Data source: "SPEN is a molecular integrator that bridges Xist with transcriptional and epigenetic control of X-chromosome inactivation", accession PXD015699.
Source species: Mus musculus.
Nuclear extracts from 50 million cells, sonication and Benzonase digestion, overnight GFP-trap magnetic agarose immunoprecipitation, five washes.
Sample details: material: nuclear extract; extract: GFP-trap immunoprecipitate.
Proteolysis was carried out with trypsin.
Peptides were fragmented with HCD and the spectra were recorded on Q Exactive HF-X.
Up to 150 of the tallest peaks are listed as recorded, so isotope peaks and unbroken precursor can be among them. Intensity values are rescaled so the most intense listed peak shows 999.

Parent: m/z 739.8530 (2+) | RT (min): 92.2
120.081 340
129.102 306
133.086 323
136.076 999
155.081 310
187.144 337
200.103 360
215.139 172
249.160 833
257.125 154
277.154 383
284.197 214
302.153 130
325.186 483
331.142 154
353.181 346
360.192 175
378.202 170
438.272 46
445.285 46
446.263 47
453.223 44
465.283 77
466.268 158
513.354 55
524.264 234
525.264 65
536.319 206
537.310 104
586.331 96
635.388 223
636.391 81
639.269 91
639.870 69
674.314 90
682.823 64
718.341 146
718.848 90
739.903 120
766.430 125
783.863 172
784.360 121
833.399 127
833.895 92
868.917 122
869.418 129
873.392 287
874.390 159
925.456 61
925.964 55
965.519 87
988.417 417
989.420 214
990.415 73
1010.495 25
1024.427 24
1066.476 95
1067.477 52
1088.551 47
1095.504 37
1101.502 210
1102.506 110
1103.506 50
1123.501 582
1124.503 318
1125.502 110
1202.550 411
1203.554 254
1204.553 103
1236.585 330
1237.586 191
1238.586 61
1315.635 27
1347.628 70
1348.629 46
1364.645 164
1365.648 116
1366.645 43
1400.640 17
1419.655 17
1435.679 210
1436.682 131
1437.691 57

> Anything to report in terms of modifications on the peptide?
The answer is no.

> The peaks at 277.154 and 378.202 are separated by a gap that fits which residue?
A difference of 101.048 is observed; it matches threonine (T), residue mass 101.048.

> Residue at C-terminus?
Arginine, symbol R.

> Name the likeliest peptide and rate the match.
  YLTLDSFDAMFR: very high

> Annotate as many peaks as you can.
120.08 imm. F
136.08 imm. Y
249.16 a2
277.15 b2
360.19 b3-H2O
378.20 b3
453.22 y3
524.26 y4
525.26 y4 M+1
873.39 y7
874.39 y7 M+1
988.42 y8
989.42 y8 M+1
990.42 y8 M+2
1101.50 y9
1102.51 y9 M+1
1103.51 y9 M+2
1202.55 y10
1203.55 y10 M+1
1204.55 y10 M+2
1315.64 y11

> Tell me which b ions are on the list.
b2 and b3.